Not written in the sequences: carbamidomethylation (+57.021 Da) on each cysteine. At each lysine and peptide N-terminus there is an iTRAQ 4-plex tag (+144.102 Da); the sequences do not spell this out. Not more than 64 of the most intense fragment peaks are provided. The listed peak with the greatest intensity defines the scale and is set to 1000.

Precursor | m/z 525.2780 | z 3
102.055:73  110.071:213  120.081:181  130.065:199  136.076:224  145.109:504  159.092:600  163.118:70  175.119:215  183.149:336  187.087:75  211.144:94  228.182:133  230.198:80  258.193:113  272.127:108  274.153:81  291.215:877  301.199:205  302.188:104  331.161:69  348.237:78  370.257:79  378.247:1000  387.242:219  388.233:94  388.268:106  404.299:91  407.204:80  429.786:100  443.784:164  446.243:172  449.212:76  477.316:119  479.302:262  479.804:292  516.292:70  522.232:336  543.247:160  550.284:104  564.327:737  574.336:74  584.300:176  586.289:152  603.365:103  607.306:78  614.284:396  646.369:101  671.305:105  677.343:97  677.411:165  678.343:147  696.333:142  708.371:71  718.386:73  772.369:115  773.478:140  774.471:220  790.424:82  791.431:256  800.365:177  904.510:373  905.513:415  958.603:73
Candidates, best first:
- HGM[+15.9949]GAWPIWSK - near certain, 99%
Modifications: oxidation on M3
Calculated mass: 1572.8115 Da
Error: +0.4 ppm
Matched intensity: 46%
Backbone bonds with an ion: 7 of 10
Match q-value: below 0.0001
Source protein: Lysozyme-like protein 4 (Lyzl4, Q9D925)
Protein's organism: Mus musculus
Precursor neutral mass: 1572.812 Da
Marked peaks:
* 291.215 = y1
* 378.247 = y2
* 564.327 = y3
* 677.411 = y4
* 774.471 = y5
* 516.292 = y7++
* 543.247 = b4
* 272.127 = b4++
* 614.284 = b5
* 800.365 = b6
* 449.212 = b7++
* 274.153 = y3-NH3++
* 550.284 = b5-CH4SO
* 586.289 = a5
* 772.369 = a6
* 110.071 = imm(H)
* 159.092 = imm(W)
* 145.109 = tag ion

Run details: The sample was taken from Mus musculus. Sample conditions: material: sperm; itraq mix: Cmtm4 knockout and wild type. The digestion used trypsin. Instrument used: Q Exactive.